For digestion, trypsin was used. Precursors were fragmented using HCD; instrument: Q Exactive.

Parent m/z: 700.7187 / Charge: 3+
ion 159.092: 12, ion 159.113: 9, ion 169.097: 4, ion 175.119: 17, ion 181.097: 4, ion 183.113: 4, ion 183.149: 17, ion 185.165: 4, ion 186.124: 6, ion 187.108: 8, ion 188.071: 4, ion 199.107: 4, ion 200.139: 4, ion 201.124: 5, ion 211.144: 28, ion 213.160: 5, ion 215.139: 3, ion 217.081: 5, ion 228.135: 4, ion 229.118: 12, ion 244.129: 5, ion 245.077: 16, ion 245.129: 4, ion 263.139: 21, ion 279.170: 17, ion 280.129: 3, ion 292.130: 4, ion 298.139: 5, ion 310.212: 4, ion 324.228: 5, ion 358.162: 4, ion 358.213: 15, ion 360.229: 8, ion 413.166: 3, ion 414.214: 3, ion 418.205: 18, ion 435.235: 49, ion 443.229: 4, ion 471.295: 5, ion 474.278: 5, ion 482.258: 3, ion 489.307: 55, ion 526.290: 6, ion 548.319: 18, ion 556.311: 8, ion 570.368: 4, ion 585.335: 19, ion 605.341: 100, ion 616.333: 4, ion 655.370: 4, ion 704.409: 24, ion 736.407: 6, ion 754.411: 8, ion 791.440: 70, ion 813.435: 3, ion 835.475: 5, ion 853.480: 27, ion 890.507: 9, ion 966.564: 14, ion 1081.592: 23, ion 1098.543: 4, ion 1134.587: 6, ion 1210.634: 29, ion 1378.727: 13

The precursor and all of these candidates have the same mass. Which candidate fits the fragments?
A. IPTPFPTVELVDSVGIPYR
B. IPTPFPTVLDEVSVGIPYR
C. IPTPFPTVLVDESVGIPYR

IPTPFPTVLDEVSVGIPYR, labeled B.

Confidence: 99%
What each peak is:
| m/z | ion |
|---|---|
| 175.119 | y_1 |
| 435.235 | y_3 |
| 548.319 | y_4 |
| 605.341 | y_5 |
| 704.409 | y_6 |
| 791.440 | y_7 |
| 890.507 | y_8 |
| 1134.587 | y_10 |
| 211.144 | b_2 |
| 556.311 | b_5 |
| 754.411 | b_7 |
| 853.480 | b_8 |
| 966.564 | b_9 |
| 1081.592 | b_10 |
| 1210.634 | b_11 |
| 418.205 | y_3-17 |
| 736.407 | b_7-18 |
| 835.475 | b_8-18 |
| 1378.727 | b_13-18 |
| 183.149 | a_2 |
| 159.113 | int. VS-28 |
| 169.097 | int. VS-18 |
| 181.097 | int. PT-18 |
| 183.113 | int. TV-18 |
| 185.165 | int. VL-28 |
| 187.108 | int. VS |
| 199.107 | int. PT |
| 201.124 | int. TV |
| 213.160 | int. VL |
| 217.081 | int. DE-28 |
| 229.118 | int. LD |
| 244.129 | int. SVG |
| 245.077 | int. DE |
| 245.129 | int. PF |
| 358.162 | int. LDE |
| 443.229 | int. PTPF |
| 526.290 | int. PTVLD |